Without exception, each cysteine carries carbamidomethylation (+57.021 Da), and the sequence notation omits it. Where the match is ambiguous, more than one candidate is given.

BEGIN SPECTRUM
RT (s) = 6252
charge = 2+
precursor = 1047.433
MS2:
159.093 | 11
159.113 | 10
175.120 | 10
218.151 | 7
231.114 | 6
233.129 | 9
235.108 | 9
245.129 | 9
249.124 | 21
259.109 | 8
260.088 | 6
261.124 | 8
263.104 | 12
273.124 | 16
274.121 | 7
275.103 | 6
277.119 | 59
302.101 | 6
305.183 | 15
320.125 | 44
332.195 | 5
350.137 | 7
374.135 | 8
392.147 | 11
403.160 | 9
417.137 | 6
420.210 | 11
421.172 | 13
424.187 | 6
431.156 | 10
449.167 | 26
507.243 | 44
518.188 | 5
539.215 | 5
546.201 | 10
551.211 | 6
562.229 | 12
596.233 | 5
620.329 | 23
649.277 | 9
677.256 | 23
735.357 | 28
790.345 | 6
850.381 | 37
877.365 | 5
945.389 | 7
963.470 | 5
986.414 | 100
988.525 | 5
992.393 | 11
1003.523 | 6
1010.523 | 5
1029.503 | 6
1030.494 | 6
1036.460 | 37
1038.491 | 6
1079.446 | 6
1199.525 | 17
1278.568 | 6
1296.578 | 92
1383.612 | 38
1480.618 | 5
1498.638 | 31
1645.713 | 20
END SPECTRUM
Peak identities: Imm-W (159.093), y2+ (218.151), internal PY-CO (233.129), internal DF-CO (235.108), internal FE-CO (249.124), internal FE-H2O (259.109), internal PY (261.124), internal DF (263.104), internal FE (277.119), y3+ (305.183), b3+ (320.125), internal FDS (350.137), internal DFE-H2O (374.135), internal DFE (392.147), y4+ (420.210), a4+ (421.172), internal FEF (424.187), b4-H2O+ (431.156), b4+ (449.167), y5+ (507.243), internal DFEF (539.215), internal PYWD (562.229), b5+ (596.233), y6+ (620.329), internal PYWDD (677.256), y7+ (735.357), internal PYWDDI (790.345), y8+ (850.381), y9+ (1036.460), y10+ (1199.525), y11-H2O+ (1278.568), y11+ (1296.578), y12+ (1383.612), y13-H2O+ (1480.618), y13+ (1498.638), y14+ (1645.713)
Peptide: GDFEFDSPYWDDISDSAK, 0.99
Modifications: none
Formula: C94H124N20O35
Calculated monoisotopic mass: 2092.8538 Da
Explained intensity: 71%
Bonds covered: 14 of 17
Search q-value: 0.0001
Order not fixed by the main ion series: G1-F3, A17-K18

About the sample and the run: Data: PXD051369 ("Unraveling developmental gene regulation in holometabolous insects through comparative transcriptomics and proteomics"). The analysed material came from Bombyx mori. Sample details: material: whole animal; time: pupa, day 3 post-pupation; stage: pupa. Digest: trypsin. Measured on Orbitrap Exploris 480 (HCD).